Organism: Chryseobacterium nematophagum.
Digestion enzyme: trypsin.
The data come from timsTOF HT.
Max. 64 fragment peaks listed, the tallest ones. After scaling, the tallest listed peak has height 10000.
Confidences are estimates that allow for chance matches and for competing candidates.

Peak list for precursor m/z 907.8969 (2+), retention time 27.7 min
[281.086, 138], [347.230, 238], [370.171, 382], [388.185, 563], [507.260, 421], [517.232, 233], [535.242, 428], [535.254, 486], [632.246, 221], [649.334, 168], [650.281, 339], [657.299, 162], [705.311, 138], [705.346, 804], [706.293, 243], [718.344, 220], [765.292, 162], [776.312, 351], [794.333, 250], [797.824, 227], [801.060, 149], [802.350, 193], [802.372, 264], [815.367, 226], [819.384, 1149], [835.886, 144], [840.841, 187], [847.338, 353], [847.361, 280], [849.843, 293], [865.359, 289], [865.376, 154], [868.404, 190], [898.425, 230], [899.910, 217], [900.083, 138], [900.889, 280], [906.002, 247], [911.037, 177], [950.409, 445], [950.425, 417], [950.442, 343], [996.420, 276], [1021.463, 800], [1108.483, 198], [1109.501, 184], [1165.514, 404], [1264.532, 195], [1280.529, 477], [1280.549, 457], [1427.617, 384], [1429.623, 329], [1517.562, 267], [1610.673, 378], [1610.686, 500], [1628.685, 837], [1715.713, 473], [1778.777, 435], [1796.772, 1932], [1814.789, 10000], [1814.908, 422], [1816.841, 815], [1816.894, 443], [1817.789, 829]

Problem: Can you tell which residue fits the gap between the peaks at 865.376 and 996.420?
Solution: A gap of 131.044 fits methionine (M), residue mass 131.040.

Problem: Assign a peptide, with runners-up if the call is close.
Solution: VSSNFDGSAMNGDEGTVK, probability 0.99

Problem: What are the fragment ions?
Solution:
347.230 → y3
705.346 → y7
819.384 → y8
950.425 → y9
1021.463 → y10
1108.483 → y11
1165.514 → y12
1280.549 → y13
1427.617 → y14
1628.685 → y16
1715.713 → y17
388.185 → b4
535.254 → b5
650.281 → b6
794.333 → b8
865.376 → b9
996.420 → b10
802.350 → y8-NH3
705.311 → y14-H2O²⁺
1610.673 → y16-H2O
849.843 → y17-NH3²⁺
370.171 → b4-H2O
517.232 → b5-H2O
776.312 → b8-H2O
847.361 → b9-H2O
507.260 → a5
1814.789 → prec

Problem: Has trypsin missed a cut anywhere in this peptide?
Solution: No missed cleavages.

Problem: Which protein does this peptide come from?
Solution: Energy transducer TonB (D1631_17600, A0A3M7TJZ0), residues 200 to 217 (shared; other genes: 1).

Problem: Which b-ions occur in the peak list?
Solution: b4, b5, b6, b8, b9 and b10.